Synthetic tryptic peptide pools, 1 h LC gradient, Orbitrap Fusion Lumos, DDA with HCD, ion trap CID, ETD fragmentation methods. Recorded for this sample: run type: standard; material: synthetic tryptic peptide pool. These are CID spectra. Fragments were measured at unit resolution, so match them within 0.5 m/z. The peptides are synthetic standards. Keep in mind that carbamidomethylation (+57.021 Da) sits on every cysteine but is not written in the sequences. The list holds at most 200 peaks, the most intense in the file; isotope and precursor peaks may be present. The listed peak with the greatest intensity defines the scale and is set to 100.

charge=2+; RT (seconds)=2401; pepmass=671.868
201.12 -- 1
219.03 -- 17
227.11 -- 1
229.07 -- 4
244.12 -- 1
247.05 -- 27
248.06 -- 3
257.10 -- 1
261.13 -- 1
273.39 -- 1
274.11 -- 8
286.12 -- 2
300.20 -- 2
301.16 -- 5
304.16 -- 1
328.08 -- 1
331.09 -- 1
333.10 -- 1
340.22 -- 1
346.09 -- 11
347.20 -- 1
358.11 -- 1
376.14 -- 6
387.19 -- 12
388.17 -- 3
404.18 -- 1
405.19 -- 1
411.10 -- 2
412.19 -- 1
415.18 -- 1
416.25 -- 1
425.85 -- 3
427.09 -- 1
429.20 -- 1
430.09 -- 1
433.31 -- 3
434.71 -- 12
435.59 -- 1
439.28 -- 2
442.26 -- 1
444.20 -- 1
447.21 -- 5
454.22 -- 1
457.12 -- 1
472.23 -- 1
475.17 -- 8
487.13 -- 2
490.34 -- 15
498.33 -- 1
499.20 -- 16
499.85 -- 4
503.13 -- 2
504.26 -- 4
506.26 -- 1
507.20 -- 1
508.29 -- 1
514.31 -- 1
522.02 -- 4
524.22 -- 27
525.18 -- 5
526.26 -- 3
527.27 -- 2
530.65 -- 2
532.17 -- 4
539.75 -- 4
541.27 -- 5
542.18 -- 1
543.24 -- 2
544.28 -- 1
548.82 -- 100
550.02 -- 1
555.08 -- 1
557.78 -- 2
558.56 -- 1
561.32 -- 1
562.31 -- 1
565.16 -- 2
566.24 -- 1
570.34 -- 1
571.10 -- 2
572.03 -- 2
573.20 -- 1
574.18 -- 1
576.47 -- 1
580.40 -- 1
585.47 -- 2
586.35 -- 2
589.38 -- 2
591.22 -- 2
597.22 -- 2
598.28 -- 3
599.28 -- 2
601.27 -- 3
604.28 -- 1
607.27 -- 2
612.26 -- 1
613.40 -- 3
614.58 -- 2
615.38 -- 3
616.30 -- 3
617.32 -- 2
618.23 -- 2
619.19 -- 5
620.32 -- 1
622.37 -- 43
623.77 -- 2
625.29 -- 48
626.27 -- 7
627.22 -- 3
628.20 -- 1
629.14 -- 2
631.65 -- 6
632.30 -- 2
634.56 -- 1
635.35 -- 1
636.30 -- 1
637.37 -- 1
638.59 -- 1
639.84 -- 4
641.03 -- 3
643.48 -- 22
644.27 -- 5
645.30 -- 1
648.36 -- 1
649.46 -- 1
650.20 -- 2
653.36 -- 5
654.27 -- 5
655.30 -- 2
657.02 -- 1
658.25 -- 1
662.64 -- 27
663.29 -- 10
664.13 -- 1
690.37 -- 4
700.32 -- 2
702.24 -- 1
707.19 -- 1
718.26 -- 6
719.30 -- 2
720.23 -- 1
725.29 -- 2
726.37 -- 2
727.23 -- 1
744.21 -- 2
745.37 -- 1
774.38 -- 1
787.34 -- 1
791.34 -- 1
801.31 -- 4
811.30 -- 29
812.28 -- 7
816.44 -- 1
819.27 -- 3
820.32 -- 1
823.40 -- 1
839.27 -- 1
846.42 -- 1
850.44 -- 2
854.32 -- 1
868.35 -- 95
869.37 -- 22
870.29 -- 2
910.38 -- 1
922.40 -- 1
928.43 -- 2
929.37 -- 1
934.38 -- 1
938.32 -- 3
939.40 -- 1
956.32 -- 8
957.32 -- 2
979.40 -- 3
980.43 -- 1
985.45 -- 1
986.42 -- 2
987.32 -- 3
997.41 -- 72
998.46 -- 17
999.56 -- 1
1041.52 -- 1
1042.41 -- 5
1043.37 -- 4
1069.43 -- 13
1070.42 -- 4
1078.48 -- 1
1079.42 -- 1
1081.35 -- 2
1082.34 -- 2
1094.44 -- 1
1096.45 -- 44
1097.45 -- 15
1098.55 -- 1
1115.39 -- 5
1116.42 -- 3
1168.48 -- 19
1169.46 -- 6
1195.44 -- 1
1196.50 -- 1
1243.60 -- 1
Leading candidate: VFVEGWTHLVR 99%
Mods: none; Cleavages seen: 10 of 10; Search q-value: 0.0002; Residues the ladder does not order: none
Annotated peaks:
ion	m/z
y9++	548.82
y7+	868.35
y8+	997.41
y5+	625.29
y9+	1096.45
y10++	622.37
y6+	811.30
y4+	524.22
precursor-H2O++	662.64
b2+	247.05
y7+ M+1	869.37
b10+	1168.48
a2+	219.03
y8+ M+1	998.46
y8++	499.20
y8-H2O++	490.34
y9+ M+1	1097.45
b9+	1069.43
y3+	387.19
y7++	434.71
b3+	346.09
b4+	475.17
b8+	956.32
y2+	274.11
y6+ M+1	812.28
y5+ M+1	626.27
b10+ M+1	1169.46
b6+	718.26
y4+ M+1	525.18
a4+	447.21
b7-H2O+	801.31
b2-H2O+	229.07
b9+ M+1	1070.42
b5+	532.17
b8-H2O+	938.32
y3+ M+1	388.17
y8-H2O+	979.40
b7+	819.27
b8+ M+1	957.32
b6+ M+1	719.30
b8-H2O+ M+1	939.40
y8-H2O+ M+1	980.43
b7+ M+1	820.32